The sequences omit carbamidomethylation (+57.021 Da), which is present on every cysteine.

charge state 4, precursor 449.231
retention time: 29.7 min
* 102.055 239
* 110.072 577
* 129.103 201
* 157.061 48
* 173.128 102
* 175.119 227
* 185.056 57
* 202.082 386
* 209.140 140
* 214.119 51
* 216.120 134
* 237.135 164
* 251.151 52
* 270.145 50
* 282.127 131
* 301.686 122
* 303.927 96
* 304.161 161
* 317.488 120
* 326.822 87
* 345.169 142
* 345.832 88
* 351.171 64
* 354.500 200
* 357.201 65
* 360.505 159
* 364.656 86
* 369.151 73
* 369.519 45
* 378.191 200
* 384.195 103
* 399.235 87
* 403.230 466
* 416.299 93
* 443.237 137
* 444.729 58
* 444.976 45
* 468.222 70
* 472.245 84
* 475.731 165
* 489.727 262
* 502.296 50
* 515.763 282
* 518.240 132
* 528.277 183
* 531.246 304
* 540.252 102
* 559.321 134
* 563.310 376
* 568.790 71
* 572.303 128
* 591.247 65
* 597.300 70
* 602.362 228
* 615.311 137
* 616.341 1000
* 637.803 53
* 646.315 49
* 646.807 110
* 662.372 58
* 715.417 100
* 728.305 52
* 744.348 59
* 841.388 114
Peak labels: y1 (175.119), y2 (304.161), y3 (403.230), y4 (502.296), y5 (559.321), y6 (616.341), y7 (715.417), b2 (237.135), b5 (591.247), b6 (728.305), b6²⁺ (364.656), b7 (841.388), b8²⁺ (489.727), b8³⁺ (326.822), b9²⁺ (540.252), b9³⁺ (360.505), b12²⁺ (646.807), b9-H2O²⁺ (531.246), b12-H2O²⁺ (637.803), a2 (209.140), precursor-H2O⁴⁺ (444.729), precursor-NH3⁴⁺ (444.976), VGG internal (214.119), HL internal (251.151), immonium E (102.055), immonium H (110.072)
Proposed sequence: HVCGHHLHTVGGVVER
Certainty: 0.99
Modifications: only the fixed ones | Formula: C76H120N28O21S | Calculated mass: 1792.8904 Da | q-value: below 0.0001 | Source protein: RELT-like protein 1 (Rell1, Q8K2J7) | Taxon: Mus musculus | Observed mass: 1792.895 Da | Residues the ladder does not order: H1-V2, C3-H5

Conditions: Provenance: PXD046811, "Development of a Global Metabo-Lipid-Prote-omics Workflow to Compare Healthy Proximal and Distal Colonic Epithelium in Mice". Origin (species): Mus musculus. Sample conditions: genotype: wild type; health: healthy. Protein cleavage by trypsin. Mass spectrometer: Q Exactive HF-X. Fragmentation method: HCD.